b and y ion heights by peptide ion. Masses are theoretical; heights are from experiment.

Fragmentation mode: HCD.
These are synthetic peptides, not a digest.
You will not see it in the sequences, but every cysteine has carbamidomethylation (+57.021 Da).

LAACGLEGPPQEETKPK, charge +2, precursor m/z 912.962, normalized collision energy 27
#1 185.128 | 11 <b2>
#2 244.166 | 47 <y2>
#3 256.166 | 5 <b3>
#4 372.261 | 11 <y3>
#5 416.196 | 11 <b4>
#6 473.218 | 21 <b5>
#7 473.308 | 11 <y4>
#8 586.302 | 21 <b6>
#9 602.351 | 5 <y5>
#10 705.367 | 11 <y13 2+>
#11 715.344 | 26 <b7>
#12 731.393 | 5 <y6>
#13 772.366 | 16 <b8>
#14 785.383 | 42 <y14 2+>
#15 820.901 | 63 <y15 2+>
#16 856.420 | 16 <y16 2+>
#17 956.505 | 11 <y8>
#18 1053.557 | 74 <y9>
#19 1110.579 | 100 <y10>
#20 1239.622 | 53 <y11>
#21 1409.727 | 26 <y13>
#22 1581.758 | 11 <b15>

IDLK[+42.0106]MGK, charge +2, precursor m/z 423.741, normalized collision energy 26
#1 147.113 | 2 <y1>
#2 204.134 | 7 <y2>
#3 229.118 | 21 <b2>
#4 309.686 | 4 <y5 2+>
#5 335.175 | 21 <y3>
#6 505.280 | 22 <y4>
#7 512.308 | 1 <b4>
#8 618.364 | 55 <y5>
#9 733.391 | 100 <y6>

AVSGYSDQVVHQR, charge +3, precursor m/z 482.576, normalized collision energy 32
#1 171.113 | 74 <b2>
#2 175.119 | 25 <y1>
#3 220.622 | 4 <y3 2+>
#4 258.145 | 6 <b3>
#5 270.156 | 3 <y4 2+>
#6 303.178 | 47 <y2>
#7 315.166 | 1 <b4>
#8 319.690 | 2 <y5 2+>
#9 383.720 | 9 <y6 2+>
#10 440.236 | 100 <y3>
#11 441.233 | 32 <y7 2+>
#12 484.749 | 53 <y8 2+>
#13 539.305 | 90 <y4>
#14 565.262 | 1 <b6>
#15 566.281 | 31 <y9 2+>
#16 594.791 | 29 <y10 2+>
#17 638.307 | 55 <y11 2+>
#18 638.373 | 15 <y5>
#19 687.842 | 1 <y12 2+>
#20 766.432 | 29 <y6>
#21 881.459 | 26 <y7>
#22 968.491 | 46 <y8>
#23 1131.554 | 3 <y9>

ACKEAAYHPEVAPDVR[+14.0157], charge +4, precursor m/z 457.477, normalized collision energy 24
#1 189.135 | 3 <y1>
#2 232.075 | 7 <b2>
#3 250.645 | 70 <y4 2+>
#4 286.164 | 4 <y5 2+>
#5 288.203 | 49 <y2>
#6 360.170 | 1 <b3>
#7 386.506 | 9 <b10 3+>
#8 403.230 | 23 <y3>
#9 419.529 | 1 <b11 3+>
#10 448.745 | 3 <y8 2+>
#11 466.208 | 5 <b8 2+>
#12 489.213 | 2 <b4>
#13 500.283 | 73 <y4>
#14 532.611 | 2 <y14 3+>
#15 560.250 | 2 <b5>
#16 571.320 | 4 <y5>
#17 579.256 | 54 <b10 2+>
#18 585.954 | 4 <y15 3+>
#19 628.790 | 100 <b11 2+>
#20 631.287 | 1 <b6>
#21 664.309 | 37 <b12 2+>
#22 670.388 | 1 <y6>
#23 794.350 | 2 <b7>
#24 896.484 | 1 <y8>
#25 931.409 | 8 <b8>

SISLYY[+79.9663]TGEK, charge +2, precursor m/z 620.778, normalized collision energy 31
#1 147.113 | 3 <y1>
#2 201.123 | 43 <b2>
#3 276.155 | 1 <y2>
#4 288.155 | 16 <b3>
#5 333.177 | 7 <y3>
#6 401.239 | 1 <b4>
#7 420.662 | 6 <y6 2+>
#8 434.225 | 16 <y4>
#9 477.204 | 3 <y7 2+>
#10 520.720 | 1 <y8 2+>
#11 677.254 | 25 <y5>
#12 840.318 | 71 <y6>
#13 953.402 | 20 <y7>
#14 1040.434 | 100 <y8>

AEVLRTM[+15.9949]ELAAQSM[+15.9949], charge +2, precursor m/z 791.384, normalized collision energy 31
#1 166.053 | 31 <y1>
#2 201.087 | 7 <b2>
#3 253.085 | 100 <y2>
#4 300.155 | 3 <b3>
#5 381.144 | 14 <y3>
#6 452.181 | 14 <y4>
#7 473.737 | 8 <b8 2+>
#8 523.218 | 6 <y5>
#9 530.279 | 12 <b9 2+>
#10 565.797 | 8 <b10 2+>
#11 569.341 | 5 <b5>
#12 601.316 | 4 <b11 2+>
#13 636.302 | 4 <y6>
#14 708.861 | 5 <b13 2+>
#15 817.424 | 5 <b7>
#16 946.466 | 20 <b8>
#17 1059.550 | 21 <b9>
#18 1130.587 | 35 <b10>
#19 1201.625 | 31 <b11>
#20 1329.683 | 36 <b12>

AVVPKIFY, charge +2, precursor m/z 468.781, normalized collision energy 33
#1 171.113 | 100 <b2>
#2 182.081 | 14 <y1>
#3 270.181 | 19 <b3>
#4 329.150 | 11 <y2>
#5 334.194 | 19 <y5 2+>
#6 383.729 | 1 <y6 2+>
#7 442.234 | 5 <y3>
#8 570.329 | 13 <y4>
#9 608.413 | 3 <b6>
#10 667.381 | 68 <y5>
#11 755.481 | 2 <b7>
#12 766.450 | 17 <y6>

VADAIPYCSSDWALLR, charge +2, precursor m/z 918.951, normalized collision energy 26
#1 171.113 | 2 <b2>
#2 175.119 | 1 <y1>
#3 286.140 | 13 <b3>
#4 357.177 | 46 <b4>
#5 470.261 | 22 <b5>
#6 472.324 | 1 <y4>
#7 567.314 | 1 <b6>
#8 658.404 | 5 <y5>
#9 684.324 | 34 <y11 2+>
#10 740.866 | 4 <y12 2+>
#11 860.462 | 2 <y7>
#12 947.495 | 4 <y8>
#13 1107.525 | 6 <y9>
#14 1270.589 | 3 <y10>
#15 1367.641 | 100 <y11>
#16 1480.725 | 2 <y12>

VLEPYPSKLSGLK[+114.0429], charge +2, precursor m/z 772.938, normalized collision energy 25
#1 213.160 | 41 <b2>
#2 261.156 | 27 <y1>
#3 342.202 | 25 <b3>
#4 374.240 | 3 <y2>
#5 431.261 | 7 <y3>
#6 439.255 | 2 <b4>
#7 472.282 | 11 <y8 2+>
#8 518.293 | 5 <y4>
#9 553.814 | 6 <y9 2+>
#10 602.340 | 100 <y10 2+>
#11 631.377 | 3 <y5>
#12 666.862 | 27 <y11 2+>
#13 723.404 | 7 <y12 2+>
#14 759.472 | 2 <y6>
#15 846.504 | 2 <y7>
#16 943.557 | 73 <y8>
#17 1027.582 | 4 <b9>
#18 1106.620 | 7 <y9>
#19 1114.614 | 4 <b10>
#20 1171.636 | 2 <b11>
#21 1203.673 | 81 <y10>
#22 1284.720 | 11 <b12>
#23 1332.716 | 7 <y11>

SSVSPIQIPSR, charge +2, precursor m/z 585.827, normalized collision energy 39
#1 175.071 | 16 <b2>
#2 175.119 | 11 <y1>
#3 262.151 | 2 <y2>
#4 274.140 | 11 <b3>
#5 359.204 | 42 <y3>
#6 361.172 | 5 <b4>
#7 405.745 | 8 <y7 2+>
#8 449.261 | 2 <y8 2+>
#9 472.288 | 24 <y4>
#10 600.346 | 46 <y5>
#11 713.430 | 23 <y6>
#12 810.483 | 100 <y7>
#13 897.515 | 58 <y8>
#14 996.584 | 8 <y9>

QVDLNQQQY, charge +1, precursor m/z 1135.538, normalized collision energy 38
#1 182.081 | 26 <y1>
#2 228.134 | 59 <b2>
#3 310.140 | 7 <y2>
#4 343.161 | 100 <b3>
#5 456.245 | 13 <b4>
#6 570.288 | 15 <b5>
#7 698.347 | 7 <b6>

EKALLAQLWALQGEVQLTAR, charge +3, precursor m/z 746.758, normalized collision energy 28
#1 175.119 | 5 <y1>
#2 246.156 | 7 <y2>
#3 258.145 | 4 <b2>
#4 329.182 | 3 <b3>
#5 347.204 | 12 <y3>
#6 434.269 | 2 <b8 2+>
#7 437.243 | 3 <y8 2+>
#8 442.266 | 4 <b4>
#9 460.288 | 16 <y4>
#10 501.272 | 9 <y9 2+>
#11 527.308 | 5 <b9 2+>
#12 555.350 | 5 <b5>
#13 557.814 | 7 <y10 2+>
#14 562.827 | 13 <b10 2+>
#15 588.346 | 24 <y5>
#16 619.369 | 3 <b11 2+>
#17 626.387 | 6 <b6>
#18 683.398 | 8 <b12 2+>
#19 686.373 | 3 <y12 2+>
#20 687.415 | 23 <y6>
#21 711.909 | 1 <b13 2+>
#22 754.446 | 7 <b7>
#23 776.430 | 8 <b14 2+>
#24 806.944 | 7 <y14 2+>
#25 816.457 | 14 <y7>
#26 867.530 | 15 <b8>
#27 873.479 | 100 <y8>
#28 899.005 | 13 <y16 2+>
#29 955.547 | 3 <y17 2+>
#30 991.065 | 17 <y18 2+>
#31 1001.537 | 44 <y9>
#32 1053.609 | 7 <b9>
#33 1055.113 | 5 <y19 2+>
#34 1114.621 | 17 <y10>
#35 1124.646 | 18 <b10>
#36 1185.659 | 12 <y11>
#37 1237.730 | 7 <b11>
#38 1371.738 | 2 <y12>